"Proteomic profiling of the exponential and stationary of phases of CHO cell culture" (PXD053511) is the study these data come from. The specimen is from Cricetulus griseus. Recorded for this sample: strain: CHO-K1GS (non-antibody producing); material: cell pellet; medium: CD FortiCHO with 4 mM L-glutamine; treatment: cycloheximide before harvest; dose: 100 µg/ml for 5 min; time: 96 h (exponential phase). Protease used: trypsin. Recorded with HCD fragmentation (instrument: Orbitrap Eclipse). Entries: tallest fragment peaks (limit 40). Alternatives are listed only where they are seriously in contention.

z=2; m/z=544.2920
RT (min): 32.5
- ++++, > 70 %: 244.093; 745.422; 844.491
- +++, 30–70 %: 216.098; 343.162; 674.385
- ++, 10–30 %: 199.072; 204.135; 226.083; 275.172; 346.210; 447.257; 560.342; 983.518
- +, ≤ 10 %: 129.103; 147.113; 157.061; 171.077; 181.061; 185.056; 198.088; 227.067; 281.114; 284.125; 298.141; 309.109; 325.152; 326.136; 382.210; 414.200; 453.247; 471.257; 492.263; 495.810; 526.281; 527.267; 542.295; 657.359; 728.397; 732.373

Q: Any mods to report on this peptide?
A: No modifications to list.

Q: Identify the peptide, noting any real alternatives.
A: NEVANLTAAGK, probability 0.99

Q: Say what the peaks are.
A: 129.103 is y1-H2O | 147.113 is y1 | 204.135 is y2 | 216.098 is a2 | 226.083 is b2-H2O | 227.067 is b2-NH3 | 244.093 is b2 | 275.172 is y3 | 325.152 is b3-H2O | 326.136 is b3-NH3 | 343.162 is b3 | 346.210 is y4 | 414.200 is b4 | 447.257 is y5 | 560.342 is y6 | 657.359 is y7-NH3 | 674.385 is y7 | 728.397 is y8-NH3 | 745.422 is y8 | 844.491 is y9

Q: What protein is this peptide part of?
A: ATP synthase subunit gamma (LOC100760824, G3GR61), residues 116 to 126.

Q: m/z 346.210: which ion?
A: m/z 346.210 is due to y4, that is, the last 4 residues (AAGK), charge 1+.

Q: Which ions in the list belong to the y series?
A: y1, y2, y3, y4, y5, y6, y7, y8 and y9.

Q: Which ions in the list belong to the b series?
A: b2, b3 and b4.